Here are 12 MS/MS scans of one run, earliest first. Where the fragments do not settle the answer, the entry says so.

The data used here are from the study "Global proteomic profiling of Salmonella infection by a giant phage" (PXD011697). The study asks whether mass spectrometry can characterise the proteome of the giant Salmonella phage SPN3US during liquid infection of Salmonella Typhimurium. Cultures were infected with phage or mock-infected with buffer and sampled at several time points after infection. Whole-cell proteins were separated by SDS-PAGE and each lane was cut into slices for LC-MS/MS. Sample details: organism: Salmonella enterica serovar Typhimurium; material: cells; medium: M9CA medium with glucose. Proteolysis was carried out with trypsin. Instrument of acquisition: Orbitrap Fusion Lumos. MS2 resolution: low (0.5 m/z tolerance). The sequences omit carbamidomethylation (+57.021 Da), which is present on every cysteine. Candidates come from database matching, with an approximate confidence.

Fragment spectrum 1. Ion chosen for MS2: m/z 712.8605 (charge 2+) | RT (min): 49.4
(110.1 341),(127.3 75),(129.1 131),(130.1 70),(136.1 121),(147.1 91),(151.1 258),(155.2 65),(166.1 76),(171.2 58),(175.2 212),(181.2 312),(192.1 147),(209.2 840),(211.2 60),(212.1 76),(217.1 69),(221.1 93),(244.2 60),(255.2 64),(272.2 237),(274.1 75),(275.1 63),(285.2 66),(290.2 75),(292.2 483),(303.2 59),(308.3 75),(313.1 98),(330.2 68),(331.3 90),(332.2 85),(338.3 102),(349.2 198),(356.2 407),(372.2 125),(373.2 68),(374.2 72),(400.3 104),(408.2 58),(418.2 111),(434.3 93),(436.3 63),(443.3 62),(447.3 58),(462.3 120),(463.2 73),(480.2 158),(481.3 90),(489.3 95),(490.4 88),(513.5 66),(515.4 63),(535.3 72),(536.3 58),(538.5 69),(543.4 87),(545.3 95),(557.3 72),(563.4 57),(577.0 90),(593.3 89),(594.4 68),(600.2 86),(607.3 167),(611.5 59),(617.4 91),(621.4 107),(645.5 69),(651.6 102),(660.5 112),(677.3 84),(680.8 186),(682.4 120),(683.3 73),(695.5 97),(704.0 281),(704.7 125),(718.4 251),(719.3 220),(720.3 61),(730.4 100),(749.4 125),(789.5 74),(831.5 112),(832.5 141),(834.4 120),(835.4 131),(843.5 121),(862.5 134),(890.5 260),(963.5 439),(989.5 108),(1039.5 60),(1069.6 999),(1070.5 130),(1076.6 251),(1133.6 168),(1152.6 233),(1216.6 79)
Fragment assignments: 175.2 y1 +R | 272.2 y2 +P | 400.3 y3 +K | 513.5 y4 +L | 660.5 y5 +F | 789.5 y6 +E | 890.5 y7 +T | 989.5 y8 +V | 1076.6 y9 +S | 1133.6 y10 +G | 292.2 b2 +M(+31.99)Q | 349.2 b3 +G | 436.3 b4 +S | 535.3 b5 +V | 255.2 y2-NH3 | 274.1 b2-H2O | 418.2 b4-H2O | 136.1 a1 | 408.2 a4 | 704.0 parent-H2O++
Top hit: M(+31.99)QGSVTEFLKPR (0.90)
PTMs: dioxidation on M1 | Precursor error: -4.6 ppm | Share of listed intensity explained: 23% | Backbone bonds with an ion: 10 of 11 | Stretches of unproven order: M1-Q2

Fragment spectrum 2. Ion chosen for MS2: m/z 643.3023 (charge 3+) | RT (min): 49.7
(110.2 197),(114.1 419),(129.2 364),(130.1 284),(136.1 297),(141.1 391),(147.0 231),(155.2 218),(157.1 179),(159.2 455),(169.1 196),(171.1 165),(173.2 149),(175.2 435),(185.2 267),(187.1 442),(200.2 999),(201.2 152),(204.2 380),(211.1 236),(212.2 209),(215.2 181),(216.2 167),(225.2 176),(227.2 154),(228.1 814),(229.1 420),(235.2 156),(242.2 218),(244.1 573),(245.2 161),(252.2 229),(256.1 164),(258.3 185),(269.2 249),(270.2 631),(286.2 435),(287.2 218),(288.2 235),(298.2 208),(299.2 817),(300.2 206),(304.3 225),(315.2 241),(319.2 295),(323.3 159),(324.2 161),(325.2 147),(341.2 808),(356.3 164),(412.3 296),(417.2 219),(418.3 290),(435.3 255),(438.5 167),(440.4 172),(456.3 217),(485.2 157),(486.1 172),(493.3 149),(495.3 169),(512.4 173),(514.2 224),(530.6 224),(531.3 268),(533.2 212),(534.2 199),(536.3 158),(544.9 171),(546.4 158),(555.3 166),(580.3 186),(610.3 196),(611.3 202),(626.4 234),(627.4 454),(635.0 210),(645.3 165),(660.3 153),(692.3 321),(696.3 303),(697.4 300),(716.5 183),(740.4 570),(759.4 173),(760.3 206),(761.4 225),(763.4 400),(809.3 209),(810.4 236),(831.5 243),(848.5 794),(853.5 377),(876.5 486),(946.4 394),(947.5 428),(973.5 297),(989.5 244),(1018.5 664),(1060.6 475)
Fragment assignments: 175.2 y1 +R | 304.3 y2 +E | 760.3 y6 | 200.2 b3++ +(+26.02)-DTR | 456.3 b4 +G | 536.3 b9++ | 763.4 b13++ | 157.1 y1-H2O | 645.3 y5-H2O | 114.1 a1 | 215.2 a2 | 159.2 Imm-W
Top hit: (+26.02)-DTRGDTNWVPPEMVER (0.50)

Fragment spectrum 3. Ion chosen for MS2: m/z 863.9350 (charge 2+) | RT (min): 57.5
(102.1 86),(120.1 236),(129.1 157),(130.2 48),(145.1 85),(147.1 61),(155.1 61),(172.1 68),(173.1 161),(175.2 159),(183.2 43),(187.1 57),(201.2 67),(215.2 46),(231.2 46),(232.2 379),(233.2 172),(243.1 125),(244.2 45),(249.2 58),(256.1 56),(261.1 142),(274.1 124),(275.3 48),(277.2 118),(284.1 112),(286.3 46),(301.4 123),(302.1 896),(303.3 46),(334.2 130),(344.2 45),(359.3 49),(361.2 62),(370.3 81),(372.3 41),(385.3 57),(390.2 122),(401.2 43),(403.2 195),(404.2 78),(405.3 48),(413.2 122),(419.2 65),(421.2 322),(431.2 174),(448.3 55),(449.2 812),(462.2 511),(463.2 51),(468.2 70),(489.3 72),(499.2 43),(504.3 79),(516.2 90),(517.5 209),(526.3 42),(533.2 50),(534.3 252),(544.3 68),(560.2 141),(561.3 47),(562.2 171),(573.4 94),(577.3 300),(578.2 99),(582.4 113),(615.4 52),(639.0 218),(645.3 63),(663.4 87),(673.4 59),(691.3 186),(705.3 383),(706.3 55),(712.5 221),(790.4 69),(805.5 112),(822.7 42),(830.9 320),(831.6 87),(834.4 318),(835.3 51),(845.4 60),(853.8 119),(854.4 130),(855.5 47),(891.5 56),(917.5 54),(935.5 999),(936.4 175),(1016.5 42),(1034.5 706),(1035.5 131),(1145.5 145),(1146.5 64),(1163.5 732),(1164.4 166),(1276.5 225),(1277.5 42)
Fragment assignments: 175.2 y1 +R | 232.2 y2 +G | 431.2 y4 +QA | 663.4 y6 +MT | 562.2 y10++ | 302.1 b3 +TSI | 403.2 b4 +T | 504.3 b5 +T | 215.2 y2-NH3 | 286.3 y3-NH3 | 413.2 y4-H2O | 645.3 y6-H2O | 284.1 b3-H2O | 385.3 b4-H2O | 274.1 a3 | 854.4 parent-H2O++
Top hit: TSITTVAM(+15.99)LEMTQAGR isolated at M+1 (0.85)
PTMs: oxidation on M8 | Share of listed intensity explained: 19% | Backbone bonds with an ion: 8 of 15 | Stretches of unproven order: T1-I3, A7-E10, M11-T12, Q13-A14

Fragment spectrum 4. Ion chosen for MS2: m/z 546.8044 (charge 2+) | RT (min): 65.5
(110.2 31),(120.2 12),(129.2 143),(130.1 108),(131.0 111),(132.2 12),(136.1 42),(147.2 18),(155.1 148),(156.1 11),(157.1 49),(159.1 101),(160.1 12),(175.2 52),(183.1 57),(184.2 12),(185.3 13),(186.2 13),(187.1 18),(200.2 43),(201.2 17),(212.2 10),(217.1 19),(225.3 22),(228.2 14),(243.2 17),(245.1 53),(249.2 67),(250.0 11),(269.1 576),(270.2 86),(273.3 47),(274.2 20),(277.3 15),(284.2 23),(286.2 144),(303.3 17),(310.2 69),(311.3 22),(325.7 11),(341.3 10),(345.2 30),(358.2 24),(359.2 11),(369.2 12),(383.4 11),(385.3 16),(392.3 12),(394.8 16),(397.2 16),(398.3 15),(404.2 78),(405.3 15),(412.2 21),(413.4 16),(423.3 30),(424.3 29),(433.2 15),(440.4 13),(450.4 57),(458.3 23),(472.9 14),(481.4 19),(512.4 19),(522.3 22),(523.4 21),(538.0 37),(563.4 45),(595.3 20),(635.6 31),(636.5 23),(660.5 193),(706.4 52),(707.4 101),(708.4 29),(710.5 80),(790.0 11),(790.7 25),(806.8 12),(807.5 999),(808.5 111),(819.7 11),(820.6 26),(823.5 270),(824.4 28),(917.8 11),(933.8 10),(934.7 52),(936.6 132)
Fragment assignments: none made
Top hit: unknown

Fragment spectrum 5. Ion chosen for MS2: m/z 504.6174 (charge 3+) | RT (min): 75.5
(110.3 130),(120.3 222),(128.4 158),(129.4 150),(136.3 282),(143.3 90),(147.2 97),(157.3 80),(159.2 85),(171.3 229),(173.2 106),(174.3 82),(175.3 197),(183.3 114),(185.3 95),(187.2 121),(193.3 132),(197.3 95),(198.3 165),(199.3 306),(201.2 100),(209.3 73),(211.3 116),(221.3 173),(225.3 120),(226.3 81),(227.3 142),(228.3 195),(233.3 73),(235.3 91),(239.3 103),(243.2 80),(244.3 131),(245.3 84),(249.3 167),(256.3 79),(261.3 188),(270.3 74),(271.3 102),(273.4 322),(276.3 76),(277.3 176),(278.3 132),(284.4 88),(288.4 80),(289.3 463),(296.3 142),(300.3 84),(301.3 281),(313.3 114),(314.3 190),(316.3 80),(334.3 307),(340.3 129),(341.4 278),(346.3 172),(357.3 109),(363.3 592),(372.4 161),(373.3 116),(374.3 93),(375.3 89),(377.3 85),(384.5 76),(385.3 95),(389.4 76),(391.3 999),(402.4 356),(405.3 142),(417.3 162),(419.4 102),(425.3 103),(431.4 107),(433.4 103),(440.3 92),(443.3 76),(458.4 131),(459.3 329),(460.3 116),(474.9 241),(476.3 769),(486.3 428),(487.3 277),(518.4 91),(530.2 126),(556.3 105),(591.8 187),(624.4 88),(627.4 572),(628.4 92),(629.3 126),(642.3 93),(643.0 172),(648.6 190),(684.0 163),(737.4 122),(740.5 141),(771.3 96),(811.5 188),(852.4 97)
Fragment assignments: 175.3 y1 +R | 417.3 y3 +LE | 209.3 y3++ | 530.2 y4 +I | 627.4 y5 +P | 740.5 y6 +L | 811.5 y7 +A | 474.9 y8++ +H | 518.4 y9++ +S | 648.6 y11++ +LF | 684.0 y12++ +A | 476.3 b5 | 771.3 b8 +SHA | 120.3 Imm-F | 628.4 y5 M+1
Top hit: GSALFSHALPILER isolated at M+1 (0.99)
PTMs: none | Share of listed intensity explained: 20% | Backbone bonds with an ion: 10 of 13 | Stretches of unproven order: G1-S2, L4-F5, L12-E13

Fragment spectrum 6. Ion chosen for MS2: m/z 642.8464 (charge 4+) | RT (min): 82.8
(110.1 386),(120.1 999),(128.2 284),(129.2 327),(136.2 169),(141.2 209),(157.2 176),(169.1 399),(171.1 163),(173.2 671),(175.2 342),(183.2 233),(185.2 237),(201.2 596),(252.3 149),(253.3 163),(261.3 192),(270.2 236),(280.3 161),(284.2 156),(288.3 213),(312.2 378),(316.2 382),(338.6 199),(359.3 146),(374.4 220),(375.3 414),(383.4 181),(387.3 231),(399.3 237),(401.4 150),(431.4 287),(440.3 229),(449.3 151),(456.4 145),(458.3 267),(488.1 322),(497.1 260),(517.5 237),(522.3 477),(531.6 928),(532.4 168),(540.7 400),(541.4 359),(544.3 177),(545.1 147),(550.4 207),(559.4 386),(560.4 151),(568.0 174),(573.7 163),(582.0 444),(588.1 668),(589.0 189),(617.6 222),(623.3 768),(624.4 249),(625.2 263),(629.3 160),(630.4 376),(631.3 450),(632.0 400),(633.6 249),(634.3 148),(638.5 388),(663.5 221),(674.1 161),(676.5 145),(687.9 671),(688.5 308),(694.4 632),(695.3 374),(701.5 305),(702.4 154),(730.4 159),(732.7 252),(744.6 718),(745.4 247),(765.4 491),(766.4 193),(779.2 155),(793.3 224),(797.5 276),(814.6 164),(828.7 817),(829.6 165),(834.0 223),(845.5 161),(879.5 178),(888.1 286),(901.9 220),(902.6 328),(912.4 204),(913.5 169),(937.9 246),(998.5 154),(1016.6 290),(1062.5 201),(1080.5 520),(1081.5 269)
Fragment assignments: 175.2 y1 +R | 375.3 y3 +AE | 522.3 y4 +M(+15.99) | 623.3 y5 +T | 312.2 y5++ | 694.4 y6 +A | 765.4 y7 +A | 912.4 y8 +F | 1080.5 y10 +PA | 779.2 y14++ | 201.2 b2 +VT | 288.3 b3 +S | 401.4 b4 +L | 631.3 b12++ | 687.9 b13++ +L | 744.6 b14++ +L | 793.3 b15++ +P | 828.7 b16++ +A | 937.9 b18++ +FA | 1062.5 y10-H2O | 183.2 b2-H2O | 270.2 b3-H2O | 173.2 a2 | 383.4 y7++ or b4-H2O | 638.5 parent-H2O++++ | 110.1 Imm-H | 120.1 Imm-F | 624.4 y5 M+1 | 695.3 y6 M+1 | 766.4 y7 M+1 | 1081.5 y10 M+1
Top hit: VTSLTATHISLHLLPAFAATM(+15.99)AER isolated at M+1 (0.99)
PTMs: oxidation on M21 | Share of listed intensity explained: 43% | Backbone bonds with an ion: 15 of 23 | Stretches of unproven order: V1-T2, T5-S10, L11-H12, A22-E23

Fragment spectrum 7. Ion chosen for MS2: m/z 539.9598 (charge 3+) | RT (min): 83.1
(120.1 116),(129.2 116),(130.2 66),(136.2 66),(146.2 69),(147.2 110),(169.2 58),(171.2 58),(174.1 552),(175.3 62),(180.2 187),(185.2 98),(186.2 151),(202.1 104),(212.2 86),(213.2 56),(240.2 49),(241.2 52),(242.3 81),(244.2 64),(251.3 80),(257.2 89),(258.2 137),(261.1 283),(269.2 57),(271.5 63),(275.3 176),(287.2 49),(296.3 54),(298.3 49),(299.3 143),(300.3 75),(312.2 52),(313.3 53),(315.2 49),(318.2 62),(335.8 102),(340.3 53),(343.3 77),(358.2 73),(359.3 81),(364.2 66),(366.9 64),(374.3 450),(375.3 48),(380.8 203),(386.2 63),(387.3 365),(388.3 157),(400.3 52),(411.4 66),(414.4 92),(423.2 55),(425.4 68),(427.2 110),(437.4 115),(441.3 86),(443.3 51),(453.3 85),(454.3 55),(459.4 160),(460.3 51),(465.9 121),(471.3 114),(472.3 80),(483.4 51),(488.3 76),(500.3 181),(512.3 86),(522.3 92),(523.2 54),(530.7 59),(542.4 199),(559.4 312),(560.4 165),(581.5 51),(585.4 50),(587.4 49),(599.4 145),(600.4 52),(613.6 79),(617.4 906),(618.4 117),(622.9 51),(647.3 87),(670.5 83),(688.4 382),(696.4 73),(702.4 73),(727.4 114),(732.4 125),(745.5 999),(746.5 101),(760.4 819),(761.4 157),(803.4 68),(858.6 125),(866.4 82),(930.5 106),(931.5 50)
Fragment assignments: 147.2 y1 +K | 275.3 y2 +Q | 388.3 y3 +L | 459.4 y4 +A | 560.4 y5 +T | 617.4 y6 +G | 688.4 y7 +A | 745.5 y8 +G | 858.6 y9 +L | 622.9 y12++ +PAW(+31.99) | 261.1 b2 +LM(+15.99) | 374.3 b3 +L | 471.3 b4 +P | 542.4 b5 +A | 760.4 b6 +W(+31.99) | 437.4 b7++ +L | 930.5 b8 +G | 465.9 b8++ | 257.2 y2-H2O | 258.2 y2-NH3 | 599.4 y6-H2O | 453.3 b4-H2O | 732.4 a6 | 727.4 b14-H2O++ or y8-H2O | 375.3 b3 M+1 | 460.3 y4 M+1 | 618.4 y6 M+1 | 746.5 y8 M+1 | 761.4 b6 M+1 | 931.5 b8 M+1
Top hit: LM(+15.99)LPAW(+31.99)LGAGTALQK (0.90)
PTMs: oxidation on M2 and dioxidation on W6 | Precursor error: -1.3 ppm | Share of listed intensity explained: 51% | Backbone bonds with an ion: 13 of 14 | Stretches of unproven order: L1-M2

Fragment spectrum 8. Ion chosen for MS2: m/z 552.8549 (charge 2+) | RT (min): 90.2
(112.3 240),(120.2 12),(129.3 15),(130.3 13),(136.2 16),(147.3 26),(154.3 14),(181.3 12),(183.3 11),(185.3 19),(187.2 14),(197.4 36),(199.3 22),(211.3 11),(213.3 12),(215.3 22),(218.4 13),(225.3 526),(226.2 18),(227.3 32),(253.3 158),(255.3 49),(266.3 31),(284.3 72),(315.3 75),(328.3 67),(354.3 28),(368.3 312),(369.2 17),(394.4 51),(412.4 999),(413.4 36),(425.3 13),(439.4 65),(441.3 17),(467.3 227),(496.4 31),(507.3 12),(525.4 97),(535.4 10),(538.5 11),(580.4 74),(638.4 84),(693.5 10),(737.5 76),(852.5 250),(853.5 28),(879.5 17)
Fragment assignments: 147.3 y1 +K | 315.3 y3 +PA | 412.4 y4 +P | 525.4 y5 +I | 638.4 y6 +L | 737.5 y7 +V | 852.5 y8 +D | 253.3 b2 +(+26.02)-IL | 368.3 b3 +D | 467.3 b4 +V | 580.4 b5 +L | 693.5 b6 +I | 394.4 y4-H2O | 112.3 a1 | 225.3 a2 | 439.4 a4 | 369.2 b3 M+1 | 413.4 y4 M+1 | 853.5 y8 M+1
Top hit: (+26.02)-ILDVLIPPAK (0.85)
PTMs: an acetaldehyde adduct on the N-terminus | Precursor error: -0.2 ppm | Share of listed intensity explained: 84% | Backbone bonds with an ion: 7 of 9 | Stretches of unproven order: I1-L2, P8-A9

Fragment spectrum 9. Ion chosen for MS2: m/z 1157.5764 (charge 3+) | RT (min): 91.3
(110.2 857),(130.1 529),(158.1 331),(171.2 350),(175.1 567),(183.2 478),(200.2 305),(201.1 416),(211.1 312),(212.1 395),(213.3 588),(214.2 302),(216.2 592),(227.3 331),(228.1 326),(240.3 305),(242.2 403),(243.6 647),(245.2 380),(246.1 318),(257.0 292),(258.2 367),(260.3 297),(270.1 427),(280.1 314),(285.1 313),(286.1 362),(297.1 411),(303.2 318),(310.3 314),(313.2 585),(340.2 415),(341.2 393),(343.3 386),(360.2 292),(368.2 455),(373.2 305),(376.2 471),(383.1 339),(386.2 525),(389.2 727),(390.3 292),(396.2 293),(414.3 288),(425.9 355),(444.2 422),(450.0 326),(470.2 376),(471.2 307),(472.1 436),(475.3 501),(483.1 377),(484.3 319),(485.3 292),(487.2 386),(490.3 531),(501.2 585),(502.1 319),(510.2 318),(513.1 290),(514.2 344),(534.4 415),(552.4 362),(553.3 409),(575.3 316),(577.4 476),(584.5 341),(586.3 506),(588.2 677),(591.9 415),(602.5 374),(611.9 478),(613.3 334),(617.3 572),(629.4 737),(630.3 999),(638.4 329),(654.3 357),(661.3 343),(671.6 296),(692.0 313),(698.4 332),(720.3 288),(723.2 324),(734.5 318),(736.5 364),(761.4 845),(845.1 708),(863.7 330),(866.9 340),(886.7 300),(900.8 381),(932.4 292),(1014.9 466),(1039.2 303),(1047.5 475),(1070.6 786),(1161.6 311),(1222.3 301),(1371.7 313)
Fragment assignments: 175.1 y1 +R | 389.2 y3 +LT | 588.2 y5 +AQ | 932.4 y8 +SEQ | 1047.5 y9 +D | 1161.6 y10 +N | 1371.7 y12 +PL | 1070.6 y19++ | 470.2 b8++ | 414.3 y7-H2O++ | 313.2 a3 | 110.2 Imm-H
Top hit: LQVHNIYAEYVHFADLNAPLNDSEQAQLTR isolated at M+1 (0.50) or LQVHNLYAEYVHFADLNAPLNDSEQAQLTR isolated at M+1 (0.50)

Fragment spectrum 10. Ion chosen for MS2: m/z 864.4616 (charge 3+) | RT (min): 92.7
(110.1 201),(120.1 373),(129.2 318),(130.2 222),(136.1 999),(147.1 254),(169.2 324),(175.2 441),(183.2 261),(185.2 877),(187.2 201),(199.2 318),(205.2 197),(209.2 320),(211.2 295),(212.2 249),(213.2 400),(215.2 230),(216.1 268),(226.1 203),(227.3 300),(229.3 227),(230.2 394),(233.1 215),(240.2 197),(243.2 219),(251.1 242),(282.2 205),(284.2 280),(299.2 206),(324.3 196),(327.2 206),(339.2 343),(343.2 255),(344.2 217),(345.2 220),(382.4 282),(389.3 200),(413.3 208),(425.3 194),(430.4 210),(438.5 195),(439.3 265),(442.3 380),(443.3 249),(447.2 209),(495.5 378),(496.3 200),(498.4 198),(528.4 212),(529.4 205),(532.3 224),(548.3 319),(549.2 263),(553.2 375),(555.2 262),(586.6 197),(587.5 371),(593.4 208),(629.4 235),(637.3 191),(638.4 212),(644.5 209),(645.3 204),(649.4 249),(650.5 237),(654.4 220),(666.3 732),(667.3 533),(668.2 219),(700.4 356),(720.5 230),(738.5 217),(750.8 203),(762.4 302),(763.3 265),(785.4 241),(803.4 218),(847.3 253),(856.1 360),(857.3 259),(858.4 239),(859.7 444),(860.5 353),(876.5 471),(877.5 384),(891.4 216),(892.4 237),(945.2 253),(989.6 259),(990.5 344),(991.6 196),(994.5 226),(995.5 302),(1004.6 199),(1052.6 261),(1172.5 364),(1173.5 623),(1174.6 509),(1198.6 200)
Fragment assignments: 175.2 y1 +R | 548.3 y4 +CNV | 762.4 y6 +TL | 891.4 y7 +E | 1004.6 y8 +L | 1172.5 y10 +PA | 209.2 b2 +AH | 213.2 b4++ +SE | 553.2 b5 +Q | 666.3 b6 +I | 382.4 b7++ +P | 876.5 b8 +I | 989.6 b9 +I | 495.5 b9++ | 638.4 a6 | 110.1 Imm-H
Top hit: AHSEQIPIILGSATPALETLCNVR isolated at M+1 (0.99)
PTMs: only the fixed ones | Share of listed intensity explained: 19% | Backbone bonds with an ion: 13 of 23 | Stretches of unproven order: A1-H2, S3-E4, L10-T14, P15-A16, T19-L20, C21-V23

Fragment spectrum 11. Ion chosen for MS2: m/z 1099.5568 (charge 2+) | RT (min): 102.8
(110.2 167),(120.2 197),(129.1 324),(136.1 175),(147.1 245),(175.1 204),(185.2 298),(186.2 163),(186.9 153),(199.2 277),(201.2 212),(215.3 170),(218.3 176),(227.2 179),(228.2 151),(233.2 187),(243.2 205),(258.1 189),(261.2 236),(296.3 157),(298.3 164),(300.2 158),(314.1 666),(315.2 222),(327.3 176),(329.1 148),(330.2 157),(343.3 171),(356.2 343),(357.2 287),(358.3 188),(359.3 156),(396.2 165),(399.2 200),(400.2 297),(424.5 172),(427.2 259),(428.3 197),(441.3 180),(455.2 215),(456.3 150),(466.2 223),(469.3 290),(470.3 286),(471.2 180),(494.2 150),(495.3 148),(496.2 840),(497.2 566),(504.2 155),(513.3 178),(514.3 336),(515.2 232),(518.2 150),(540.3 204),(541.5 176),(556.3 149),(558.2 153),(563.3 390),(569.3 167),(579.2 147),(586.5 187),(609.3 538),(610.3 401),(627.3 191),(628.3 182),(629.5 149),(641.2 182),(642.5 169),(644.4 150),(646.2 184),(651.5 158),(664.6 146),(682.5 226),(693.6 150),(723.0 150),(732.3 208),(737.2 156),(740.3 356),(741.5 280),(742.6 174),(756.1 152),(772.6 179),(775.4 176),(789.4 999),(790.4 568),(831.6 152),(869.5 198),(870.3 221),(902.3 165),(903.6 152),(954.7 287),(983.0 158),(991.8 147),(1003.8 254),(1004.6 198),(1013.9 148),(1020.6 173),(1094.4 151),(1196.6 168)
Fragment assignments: 147.1 y1 +K | 563.3 y5 | 789.4 y7 +PE | 199.2 b2 +(+26.02)-DG | 314.1 b3 +D | 427.2 b4 +I | 514.3 b5 +S | 627.3 b6 +I | 740.3 b7 +L | 869.5 b8 +E | 129.1 y1-H2O | 496.2 b5-H2O | 399.2 a4 | 609.3 b6-H2O or y11++ | 790.4 y7 M+1
Top hit: (+26.02)-DGDISILELNVTLPEAEESK (0.90)
PTMs: an acetaldehyde adduct on the N-terminus | Precursor error: -0.5 ppm | Share of listed intensity explained: 28% | Backbone bonds with an ion: 10 of 19 | Stretches of unproven order: D1-G2, L9-L13, P14-E15, A16-S19

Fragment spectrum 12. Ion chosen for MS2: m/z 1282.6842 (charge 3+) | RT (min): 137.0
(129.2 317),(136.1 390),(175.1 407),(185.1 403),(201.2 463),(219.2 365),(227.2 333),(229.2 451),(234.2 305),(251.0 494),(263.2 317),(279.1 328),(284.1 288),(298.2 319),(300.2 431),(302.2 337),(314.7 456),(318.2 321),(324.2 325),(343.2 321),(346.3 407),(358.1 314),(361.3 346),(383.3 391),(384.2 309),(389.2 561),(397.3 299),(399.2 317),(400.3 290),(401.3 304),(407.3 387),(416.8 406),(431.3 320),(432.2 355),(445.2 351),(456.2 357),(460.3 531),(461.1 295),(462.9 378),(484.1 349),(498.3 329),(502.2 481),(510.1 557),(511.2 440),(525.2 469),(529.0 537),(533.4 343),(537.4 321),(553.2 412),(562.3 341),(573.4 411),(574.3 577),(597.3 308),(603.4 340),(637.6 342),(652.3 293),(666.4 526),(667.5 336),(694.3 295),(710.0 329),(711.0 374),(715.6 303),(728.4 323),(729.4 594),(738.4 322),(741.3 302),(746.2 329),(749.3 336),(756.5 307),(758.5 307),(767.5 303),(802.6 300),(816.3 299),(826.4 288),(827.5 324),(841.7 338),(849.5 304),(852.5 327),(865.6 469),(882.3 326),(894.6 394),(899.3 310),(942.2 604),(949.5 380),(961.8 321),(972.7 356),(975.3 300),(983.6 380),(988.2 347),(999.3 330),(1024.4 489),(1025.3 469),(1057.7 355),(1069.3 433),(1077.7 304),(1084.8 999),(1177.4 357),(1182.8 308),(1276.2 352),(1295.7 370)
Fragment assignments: none made
Top hit: no peptide assigned